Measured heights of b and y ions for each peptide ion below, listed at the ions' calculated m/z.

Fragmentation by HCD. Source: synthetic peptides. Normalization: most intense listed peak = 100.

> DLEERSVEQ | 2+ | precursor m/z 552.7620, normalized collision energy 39
147.0764 84 y(1),
229.1183 36 b(2),
276.1190 7 y(2),
358.1609 6 b(3),
462.2195 1 y(4),
618.3206 21 y(5),
643.3046 16 b(5),
730.3366 58 b(6),
747.3632 47 y(6),
829.4050 18 b(7),
876.4058 100 y(7),
958.4476 33 b(8)

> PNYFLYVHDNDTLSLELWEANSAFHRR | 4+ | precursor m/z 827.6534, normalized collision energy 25
175.1190 17 y(1),
212.1030 100 b(2),
375.1663 38 b(3),
517.7584 10 b(8)++,
522.2347 11 b(4),
575.2719 13 b(9)++,
635.3188 11 b(5),
637.3129 20 y(10)++,
693.8549 18 y(11)++,
758.3762 23 y(12)++,
798.3821 24 b(6),
804.3878 58 y(20)+++,
814.9182 22 y(13)++,
837.4106 19 y(21)+++,
858.4343 61 y(14)++,
891.7650 23 y(22)+++,
914.9763 16 y(15)++,
929.4597 62 y(23)+++,
965.5001 21 y(16)++,
978.4825 72 y(24)+++,
1032.8369 89 y(25)+++,
1070.8512 50 y(26)+++,
1080.0350 18 y(18)++,
1137.5486 40 y(19)++,
1206.0780 23 y(20)++

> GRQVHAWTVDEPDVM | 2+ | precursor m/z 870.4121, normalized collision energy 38
150.0583 17 y(1),
249.1267 100 y(2),
342.1884 23 b(3),
418.2197 48 b(7)++,
461.2065 36 y(4),
468.7436 70 b(8)++,
575.7913 66 b(10)++,
578.3157 59 b(5),
640.3126 26 b(11)++,
649.3528 69 b(6),
835.4322 53 b(7),
1035.5482 16 b(9),
1150.5752 98 b(10),
1279.6178 26 b(11)

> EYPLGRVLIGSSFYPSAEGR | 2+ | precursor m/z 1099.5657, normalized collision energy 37
175.1190 30 y(1),
232.1404 51 y(2),
293.1132 15 b(2),
390.1660 6 b(3),
432.2201 5 y(4),
616.3049 37 y(6),
716.3726 18 b(6),
779.3682 11 y(7),
815.4410 6 b(7),
819.9335 6 y(15)++,
926.4366 10 y(8),
928.5251 5 b(8),
953.5127 32 y(18)++,
1013.4687 6 y(9),
1035.0443 100 y(19)++,
1041.6091 8 b(9),
1100.5007 9 y(10),
1157.5222 59 y(11),
1185.6626 4 b(11),
1270.6062 26 y(12),
1272.6947 5 b(12),
1383.6903 33 y(13),
1419.7631 17 b(13),
1482.7587 29 y(14),
1582.8264 19 b(14),
1679.8792 6 b(15),
1966.9908 8 b(18)

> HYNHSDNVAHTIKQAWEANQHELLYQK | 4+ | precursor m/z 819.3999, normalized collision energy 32
147.1128 55 y(1),
275.1714 43 y(2),
301.1295 97 b(2),
377.6488 11 b(6)++,
415.1725 19 b(3),
434.6703 53 b(7)++,
438.2347 59 y(3),
465.7558 24 y(7)++,
484.2045 39 b(8)++,
519.7230 20 b(9)++,
551.3188 20 y(4),
552.2314 16 b(4),
586.8066 13 y(9)++,
588.2525 35 b(10)++,
622.3251 28 y(10)++,
634.9713 7 b(16)+++,
638.7763 48 b(11)++,
664.4028 25 y(5),
701.6646 12 b(18)+++,
739.6789 8 b(19)+++,
746.3869 14 y(18)+++,
754.2903 20 b(6),
759.3658 18 b(13)++,
770.0659 6 y(19)+++,
779.8860 7 y(12)++,
793.4454 38 y(6),
815.4046 100 y(13)++,
823.3951 22 b(14)++,
828.0513 20 b(21)+++,
858.9137 23 b(15)++,
871.0656 44 b(22)+++,
879.4339 12 y(14)++,
879.4454 12 y(22)+++,
908.7603 49 b(23)+++,
930.5043 43 y(7),
943.4814 41 y(15)++,
946.4550 35 b(24)+++,
951.9534 13 b(16)++,
954.1423 7 y(24)+++,
967.4017 25 b(8),
992.1567 10 y(25)+++,
1000.0234 15 y(16)++,
1000.8094 12 b(25)+++,
1016.4746 20 b(17)++,
1038.4388 68 b(9),
1043.4956 18 b(26)+++,
1046.5111 14 y(26)+++,
1050.5472 14 y(17)++,
1051.9932 14 b(18)++,
1058.5629 13 y(8),
1109.0146 7 b(19)++,
1119.0768 17 y(18)++,
1154.5953 15 y(19)++,
1172.6058 16 y(9),
1173.0439 17 b(20)++,
1175.4977 11 b(10),
1243.6429 23 y(10),
1372.6855 11 y(11),
1389.6294 7 b(12),
1558.7649 10 y(12)

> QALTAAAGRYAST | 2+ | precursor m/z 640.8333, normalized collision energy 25
120.0655 8 y(1),
200.1030 55 b(2),
207.0975 28 y(2),
278.1347 3 y(3),
313.1870 62 b(3),
398.7010 1 y(8)++,
414.2347 18 b(4),
420.7379 2 b(9)++,
434.2196 2 y(9)++,
441.1980 4 y(4),
484.7434 7 y(10)++,
485.2718 14 b(5),
502.2696 10 b(10)++,
537.7881 22 b(11)++,
541.2855 5 y(11)++,
556.3090 14 b(6),
581.3042 24 b(12)++,
597.2991 7 y(5),
627.3461 9 b(7),
654.3206 66 y(6),
725.3577 73 y(7),
796.3948 100 y(8),
840.4686 6 b(9),
867.4319 73 y(9),
968.4796 90 y(10),
1003.5320 5 b(10),
1074.5691 12 b(11),
1081.5636 49 y(11),
1152.6007 5 y(12),
1161.6011 3 b(12)

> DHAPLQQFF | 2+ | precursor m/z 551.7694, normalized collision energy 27
166.0863 39 y(1),
253.0931 8 b(2),
267.6372 2 b(5)++,
313.1547 40 y(2),
324.1302 20 b(3),
331.6665 35 b(6)++,
395.6957 27 b(7)++,
421.1830 5 b(4),
441.2133 5 y(3),
469.2299 10 b(8)++,
534.2671 35 b(5),
569.2719 1 y(4),
662.3256 45 b(6),
779.4086 1 y(6),
790.3842 100 b(7),
850.4457 1 y(7),
937.4526 22 b(8)

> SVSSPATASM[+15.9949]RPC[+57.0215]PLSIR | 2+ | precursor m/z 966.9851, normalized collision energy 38
175.1190 99 y(1),
187.1077 44 b(2),
274.1397 25 b(3),
288.2030 9 y(2),
375.2350 9 y(3),
585.3719 38 y(5),
842.4553 100 y(7)

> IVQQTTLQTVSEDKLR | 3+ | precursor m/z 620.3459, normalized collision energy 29
175.1190 12 y(1),
208.6526 3 y(3)++,
213.1598 77 b(2),
266.1661 1 y(4)++,
288.2030 8 y(2),
330.6874 1 y(5)++,
341.2183 26 b(3),
374.2034 17 y(6)++,
416.2980 23 y(3),
423.7376 9 y(7)++,
469.2769 4 b(4),
474.2614 18 y(8)++,
531.3250 13 y(4),
538.2908 50 y(9)++,
570.3246 3 b(5),
594.8328 38 y(10)++,
645.3566 46 y(11)++,
660.3675 13 y(5),
671.3723 3 b(6),
695.8804 88 y(12)++,
747.3995 89 y(6),
759.9097 82 y(13)++,
823.9390 100 y(14)++,
846.4680 34 y(7),
873.4733 29 y(15)++,
912.5149 1 b(8),
947.5156 50 y(8),
1013.5626 1 b(9),
1075.5742 32 y(9),
1188.6583 12 y(10),
1289.7059 11 y(11),
1390.7537 11 y(12),
1518.8123 1 y(13)

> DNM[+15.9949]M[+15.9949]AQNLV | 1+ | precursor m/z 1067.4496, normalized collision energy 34
230.0771 17 b(2),
377.1125 100 b(3),
524.1479 47 b(4),
595.1851 31 b(5),
723.2437 15 b(6),
837.2866 6 b(7),
950.3706 10 b(8)

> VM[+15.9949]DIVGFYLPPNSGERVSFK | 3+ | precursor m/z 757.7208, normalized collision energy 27
147.1128 3 y(1),
247.1111 21 b(2),
294.1812 2 y(2),
362.1380 33 b(3),
381.2133 1 y(3),
475.2221 33 b(4),
560.7909 4 y(10)++,
574.2905 10 b(5),
609.3173 100 y(11)++,
631.3120 3 b(6),
665.8593 13 y(12)++,
747.3910 13 y(13)++,
778.3804 7 b(7),
820.9252 11 y(14)++,
822.4468 3 y(7),
849.4359 63 y(15)++,
898.9702 51 y(16)++,
909.4789 2 y(8),
941.4437 7 b(8),
955.5121 9 y(17)++,
1013.0256 33 y(18)++,
1023.5218 2 y(9),
1054.5278 4 b(9),
1086.5433 3 y(19)++,
1120.5746 10 y(10),
1217.6273 48 y(11),
1330.7114 2 y(12)

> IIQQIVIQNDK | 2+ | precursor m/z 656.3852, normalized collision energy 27
147.1128 7 y(1),
227.1754 33 b(2),
262.1397 6 y(2),
355.2340 33 b(3),
358.7005 1 y(6)++,
376.1827 23 y(3),
415.2425 2 y(7)++,
479.2718 1 y(8)++,
483.2926 31 b(4),
504.2412 42 y(4),
543.3011 20 y(9)++,
596.3766 16 b(5),
599.8431 6 y(10)++,
617.3253 71 y(5),
695.4450 10 b(6),
716.3937 100 y(6),
808.5291 2 b(7),
829.4778 58 y(7),
936.5877 1 b(8),
957.5364 53 y(8),
1085.5950 47 y(9),
1198.6790 5 y(10)

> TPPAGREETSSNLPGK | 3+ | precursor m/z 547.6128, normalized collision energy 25
147.1128 1 y(1),
199.1077 14 b(2),
204.1343 1 y(2),
296.1605 1 b(3),
301.1870 4 y(3),
367.1976 1 b(4),
419.7063 1 b(8)++,
470.2302 1 b(9)++,
614.2836 1 b(12)++,
615.3461 1 y(6),
637.8204 2 y(12)++,
670.8257 1 b(13)++,
673.3389 4 y(13)++,
702.3781 1 y(7),
721.8654 100 y(14)++,
770.3917 2 y(15)++,
803.4258 1 y(8)

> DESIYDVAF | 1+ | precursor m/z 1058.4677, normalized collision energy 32
166.0863 6 y(1),
237.1234 6 y(2),
245.0768 63 b(2),
332.1089 100 b(3),
336.1918 1 y(3),
445.1929 16 b(4),
608.2562 7 b(5),
614.2820 2 y(5),
723.2832 7 b(6),
822.3516 2 b(7)